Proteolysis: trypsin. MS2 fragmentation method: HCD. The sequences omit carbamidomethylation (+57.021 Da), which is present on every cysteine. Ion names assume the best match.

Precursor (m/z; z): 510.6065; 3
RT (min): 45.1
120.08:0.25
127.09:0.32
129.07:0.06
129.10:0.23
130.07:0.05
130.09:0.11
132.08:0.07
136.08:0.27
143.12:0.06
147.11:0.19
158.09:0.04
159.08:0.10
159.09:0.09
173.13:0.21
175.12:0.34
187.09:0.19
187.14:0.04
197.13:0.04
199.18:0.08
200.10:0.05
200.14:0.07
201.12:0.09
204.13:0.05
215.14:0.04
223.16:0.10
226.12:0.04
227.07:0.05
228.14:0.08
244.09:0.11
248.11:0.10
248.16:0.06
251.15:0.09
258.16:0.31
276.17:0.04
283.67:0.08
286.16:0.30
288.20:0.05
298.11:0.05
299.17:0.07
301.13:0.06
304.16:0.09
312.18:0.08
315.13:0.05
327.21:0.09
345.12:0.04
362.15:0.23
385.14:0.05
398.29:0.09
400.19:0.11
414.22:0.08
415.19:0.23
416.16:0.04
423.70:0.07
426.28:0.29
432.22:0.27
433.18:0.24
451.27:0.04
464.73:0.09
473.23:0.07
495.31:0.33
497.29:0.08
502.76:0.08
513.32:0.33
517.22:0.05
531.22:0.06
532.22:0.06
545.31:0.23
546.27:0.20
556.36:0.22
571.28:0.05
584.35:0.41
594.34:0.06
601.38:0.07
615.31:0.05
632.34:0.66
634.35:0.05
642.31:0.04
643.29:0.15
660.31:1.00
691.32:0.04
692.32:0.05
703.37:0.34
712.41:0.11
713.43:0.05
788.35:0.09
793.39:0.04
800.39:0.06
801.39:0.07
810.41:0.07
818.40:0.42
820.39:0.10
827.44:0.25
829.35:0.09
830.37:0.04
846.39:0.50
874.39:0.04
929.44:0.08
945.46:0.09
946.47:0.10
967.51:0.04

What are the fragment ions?
158.09 -> y1-17, 159.08 -> internal-SA, 173.13 -> internal-SL-28, 175.12 -> y1, 200.10 -> internal-AQ, 201.12 -> internal-SL, 244.09 -> internal-QD, 248.16 -> b5-18^2, 283.67 -> b6-18^2, 304.16 -> y2, 315.13 -> internal-AQD, 327.21 -> b3, 398.29 -> a4, 426.28 -> b4, 432.22 -> y3, 464.73 -> y8-18^2, 495.31 -> b5-18, 513.32 -> b5, 545.31 -> y4, 556.36 -> a6, 584.35 -> b6, 615.31 -> y5-17, 632.34 -> y5, 703.37 -> y6, 712.41 -> b7, 800.39 -> y7-18, 810.41 -> b8-17, 818.40 -> y7, 827.44 -> b8, 929.44 -> y8-17, 946.47 -> y8, 967.51 -> b10-18

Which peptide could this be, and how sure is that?
RGIVSAQDASLQER
Confidence: 99%

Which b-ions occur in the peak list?
b3, b4, b5, b6, b7 and b8.